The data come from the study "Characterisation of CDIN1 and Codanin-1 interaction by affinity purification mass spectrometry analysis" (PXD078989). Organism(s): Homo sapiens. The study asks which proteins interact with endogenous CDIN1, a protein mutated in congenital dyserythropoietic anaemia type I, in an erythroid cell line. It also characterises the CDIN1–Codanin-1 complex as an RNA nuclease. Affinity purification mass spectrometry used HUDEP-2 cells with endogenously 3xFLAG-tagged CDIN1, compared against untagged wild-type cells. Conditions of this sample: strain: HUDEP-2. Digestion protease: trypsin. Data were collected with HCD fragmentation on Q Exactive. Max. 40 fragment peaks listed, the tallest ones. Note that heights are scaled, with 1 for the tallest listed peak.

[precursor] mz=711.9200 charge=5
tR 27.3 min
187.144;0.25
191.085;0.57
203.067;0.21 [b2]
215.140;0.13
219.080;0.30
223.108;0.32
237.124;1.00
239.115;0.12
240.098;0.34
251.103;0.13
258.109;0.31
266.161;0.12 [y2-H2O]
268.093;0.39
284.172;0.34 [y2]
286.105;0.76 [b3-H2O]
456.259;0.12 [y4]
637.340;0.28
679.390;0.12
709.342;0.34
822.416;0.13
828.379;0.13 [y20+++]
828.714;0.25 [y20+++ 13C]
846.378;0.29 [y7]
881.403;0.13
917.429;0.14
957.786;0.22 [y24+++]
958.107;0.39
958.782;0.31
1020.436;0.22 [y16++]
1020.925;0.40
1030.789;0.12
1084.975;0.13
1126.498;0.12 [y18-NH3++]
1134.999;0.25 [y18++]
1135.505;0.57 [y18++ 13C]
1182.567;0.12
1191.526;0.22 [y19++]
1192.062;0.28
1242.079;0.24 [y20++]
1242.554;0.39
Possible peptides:
- DSTYSMSSTLTLTKDEYERHNSYTC[Carbamidomethyl]EATHK (highly likely, 90%)
Molecular formula: C148H227N41O57S2
Monoisotopic mass: 3554.5566 Da
Matched intensity: 36%
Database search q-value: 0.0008
Stretches of unproven order: D1-S2, T3-M6, S7-L10, T13-K14, D15-Y23, T24-E26, A27-T28, H29-K30